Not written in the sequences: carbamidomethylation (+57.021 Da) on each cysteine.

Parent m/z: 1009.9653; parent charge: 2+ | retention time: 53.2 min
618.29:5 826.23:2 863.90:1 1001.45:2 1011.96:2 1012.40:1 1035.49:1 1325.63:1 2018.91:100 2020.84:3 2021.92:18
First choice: YEMTGISFGDTAKPVCDK
Match confidence: possible, 60%
Also possible: none close
Observed mass: 2017.916 Da
Fragment annotation:
y5: 618.29
y16 2+: 863.90
precursor-NH3 2+: 1001.45
precursor: 2018.91

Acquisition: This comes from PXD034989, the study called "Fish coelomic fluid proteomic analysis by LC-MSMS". The digest was prepared with trypsin. What were the spectra measured on? timsTOF Pro.